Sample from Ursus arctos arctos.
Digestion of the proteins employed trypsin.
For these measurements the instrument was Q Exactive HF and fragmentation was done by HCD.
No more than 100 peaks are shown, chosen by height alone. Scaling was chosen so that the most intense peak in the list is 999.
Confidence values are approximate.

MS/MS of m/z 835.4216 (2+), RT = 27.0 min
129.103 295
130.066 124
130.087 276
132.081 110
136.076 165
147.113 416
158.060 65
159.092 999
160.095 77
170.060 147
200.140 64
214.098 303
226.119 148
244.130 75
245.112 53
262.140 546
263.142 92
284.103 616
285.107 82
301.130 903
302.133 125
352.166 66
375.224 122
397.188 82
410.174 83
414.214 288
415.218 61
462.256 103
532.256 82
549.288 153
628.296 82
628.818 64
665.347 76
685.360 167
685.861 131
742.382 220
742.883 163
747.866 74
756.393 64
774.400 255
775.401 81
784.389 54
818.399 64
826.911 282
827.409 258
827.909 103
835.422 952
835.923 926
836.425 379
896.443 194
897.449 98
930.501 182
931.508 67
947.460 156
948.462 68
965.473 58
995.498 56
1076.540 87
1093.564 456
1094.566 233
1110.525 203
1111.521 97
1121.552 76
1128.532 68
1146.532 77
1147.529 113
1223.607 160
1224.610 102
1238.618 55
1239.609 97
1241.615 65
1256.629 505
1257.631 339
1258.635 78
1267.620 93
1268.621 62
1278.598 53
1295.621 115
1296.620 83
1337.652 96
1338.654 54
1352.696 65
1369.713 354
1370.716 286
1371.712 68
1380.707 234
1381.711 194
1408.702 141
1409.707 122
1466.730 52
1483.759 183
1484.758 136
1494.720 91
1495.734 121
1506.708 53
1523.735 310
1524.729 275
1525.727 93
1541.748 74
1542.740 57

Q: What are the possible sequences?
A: WNLYYRPQSSLDK
Probability correct: 0.99

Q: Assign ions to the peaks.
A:
159.092 → immonium W
835.422 → parent²⁺
835.923 → parent²⁺ iso1
301.130 → b2
284.103 → b2-NH3
262.140 → y2
1256.629 → y10
1093.564 → y9
147.113 → y1
836.425 → parent²⁺ iso2
1369.713 → y11
1257.631 → y10 iso1
1523.735 → b12
129.103 → y1-H2O
414.214 → b3
1370.716 → y11 iso1
826.911 → parent-NH3²⁺
130.087 → y1-NH3
1524.729 → b12 iso1
827.409 → parent-NH3²⁺ iso1
774.400 → y7
1380.707 → a11
1094.566 → y9 iso1
742.382 → y12²⁺
896.443 → b6
1381.711 → a11 iso1
1483.759 → y12
930.501 → y8
685.360 → y11²⁺
136.076 → immonium Y
742.883 → y12²⁺ iso1
549.288 → y5
226.119 → internal-PQ
1408.702 → b11
1484.758 → y12 iso1
685.861 → y11²⁺ iso1
302.133 → b2 iso1
375.224 → y3
1409.707 → b11 iso1
1495.734 → a12
1295.621 → b10
827.909 → parent-NH3²⁺ iso2
462.256 → y4
897.449 → b6 iso1
1239.609 → y10-NH3
1267.620 → a10
1525.727 → b12 iso2
263.142 → y2 iso1
1076.540 → y9-NH3
1296.620 → b10 iso1
285.107 → b2-NH3 iso1
397.188 → b3-NH3
628.296 → internal-PQSSLD
775.401 → y7 iso1
1258.635 → y10 iso2
160.095 → immonium W iso1
1121.552 → b8
244.130 → y2-H2O
1371.712 → y11 iso2
931.508 → y8 iso1
1352.696 → y11-NH3
756.393 → y7-H2O
628.818 → y10²⁺
1268.621 → a10 iso1
415.218 → b3 iso1
1238.618 → y10-H2O
1506.708 → b12-NH3
1278.598 → b10-NH3
245.112 → y2-NH3
1466.730 → y12-NH3

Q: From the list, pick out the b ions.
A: b2, b3, b6, b8, b10, b11 and b12.

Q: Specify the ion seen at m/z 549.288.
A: m/z 549.288 is y5: the last 5 residues (SSLDK), charge 1+.

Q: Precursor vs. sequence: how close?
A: The calculated m/z equals 835.4203; accordingly, the error equals +1.6 ppm.

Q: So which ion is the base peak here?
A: The ion immonium W accounts for m/z 159.092: the immonium ion of tryptophan.